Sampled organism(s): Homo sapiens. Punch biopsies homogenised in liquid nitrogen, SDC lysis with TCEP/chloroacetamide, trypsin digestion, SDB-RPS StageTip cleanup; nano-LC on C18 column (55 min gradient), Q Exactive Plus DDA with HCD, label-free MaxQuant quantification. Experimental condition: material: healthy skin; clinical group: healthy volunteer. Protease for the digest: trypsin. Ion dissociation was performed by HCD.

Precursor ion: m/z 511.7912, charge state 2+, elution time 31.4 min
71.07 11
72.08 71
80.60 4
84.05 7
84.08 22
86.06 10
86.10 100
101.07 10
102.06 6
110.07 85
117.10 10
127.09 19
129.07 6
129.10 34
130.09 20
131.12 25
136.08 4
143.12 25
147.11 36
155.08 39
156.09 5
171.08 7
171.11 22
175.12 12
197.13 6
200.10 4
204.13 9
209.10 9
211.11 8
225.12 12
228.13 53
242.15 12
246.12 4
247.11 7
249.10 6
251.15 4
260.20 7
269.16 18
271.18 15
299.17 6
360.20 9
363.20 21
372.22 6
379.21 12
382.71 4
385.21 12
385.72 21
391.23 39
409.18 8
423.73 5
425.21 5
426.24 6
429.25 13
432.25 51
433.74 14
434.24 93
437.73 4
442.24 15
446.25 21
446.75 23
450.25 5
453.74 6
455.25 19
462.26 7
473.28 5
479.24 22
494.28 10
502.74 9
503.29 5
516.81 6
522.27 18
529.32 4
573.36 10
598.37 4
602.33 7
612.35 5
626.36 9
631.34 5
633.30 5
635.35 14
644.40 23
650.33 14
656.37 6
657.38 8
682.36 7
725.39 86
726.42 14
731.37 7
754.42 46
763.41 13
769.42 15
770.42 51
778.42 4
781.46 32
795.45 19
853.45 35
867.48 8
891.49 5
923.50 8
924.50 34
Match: VQLREQHL
Certainty: high
Modified residues: none
Formula: C44H75N15O13
Calculated monoisotopic mass: 1021.5669 Da
Precursor mass error: +0.9 ppm
Share of listed intensity explained: 31%
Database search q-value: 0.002
Observed mass: 1021.568 Da
Ions assigned:
72.08  imm V
84.05  imm E-H2O
86.10  imm L/I
101.07  imm Q
102.06  imm E
110.07  imm H
211.11  b2-NH3
228.13  b2
251.15  y2-H2O
269.16  y2
379.21  y3-H2O
437.73  b7-NH3++
446.25  b7++
446.75  b7++ isotope
453.74  y7-NH3++
462.26  y7++
598.37  a5
626.36  b5
682.36  y5
726.42  a6
754.42  b6
778.42  y6-NH3
795.45  y6
891.49  b7
923.50  y7